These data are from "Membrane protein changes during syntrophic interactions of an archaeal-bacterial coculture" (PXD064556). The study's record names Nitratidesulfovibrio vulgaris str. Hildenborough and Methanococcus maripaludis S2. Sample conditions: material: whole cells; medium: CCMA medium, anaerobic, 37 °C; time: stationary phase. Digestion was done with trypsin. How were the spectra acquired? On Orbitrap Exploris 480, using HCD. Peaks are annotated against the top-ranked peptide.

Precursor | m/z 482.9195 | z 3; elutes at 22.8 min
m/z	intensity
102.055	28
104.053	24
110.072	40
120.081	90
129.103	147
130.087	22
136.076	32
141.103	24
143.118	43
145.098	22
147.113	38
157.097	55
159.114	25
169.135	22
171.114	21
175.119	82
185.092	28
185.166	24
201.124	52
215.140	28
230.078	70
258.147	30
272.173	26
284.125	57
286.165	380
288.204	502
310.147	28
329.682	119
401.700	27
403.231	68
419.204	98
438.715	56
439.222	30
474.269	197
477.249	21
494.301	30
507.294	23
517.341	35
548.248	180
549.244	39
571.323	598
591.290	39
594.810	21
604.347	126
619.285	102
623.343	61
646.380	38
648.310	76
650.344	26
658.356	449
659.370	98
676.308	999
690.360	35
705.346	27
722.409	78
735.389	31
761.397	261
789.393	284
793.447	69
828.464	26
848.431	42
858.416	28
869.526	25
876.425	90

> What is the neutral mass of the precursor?
1445.737 Da, found by subtracting 1.00728 from the m/z and multiplying the difference by 3.

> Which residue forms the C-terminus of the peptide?
R, arginine.

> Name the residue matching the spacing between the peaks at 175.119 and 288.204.
The difference is 113.085, which corresponds to leucine or isoleucine (L/I), residue mass 113.084.

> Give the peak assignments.
175.119 y1; 288.204 y2; 403.231 y3; 474.269 y4; 571.323 y5; 286.165 y5^2; 658.356 y6; 329.682 y6^2; 828.464 y8; 419.204 b3; 548.248 b4; 619.285 b5; 310.147 b5^2; 676.308 b6; 789.393 b7; 876.425 b8; 438.715 b8^2; 858.416 b8-H2O; 591.290 a5; 648.310 a6; 761.397 a7; 848.431 a8; 143.118 int. GI-CO; 157.097 int. SP-CO; 171.114 int. GI; 185.092 int. SP; 201.124 int. IS; 258.147 int. GIS; 284.125 int. PAD; 102.055 immonium E; 120.081 immonium F

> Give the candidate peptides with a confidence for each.
RFDEAGISPADIR
Conf.: high

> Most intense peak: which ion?
That's b6 at m/z 676.308, in other words the first 6 residues (RFDEAG), charge 1+.

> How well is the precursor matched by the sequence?
That is an error of +7.2 ppm, since the calculated m/z is 482.9160.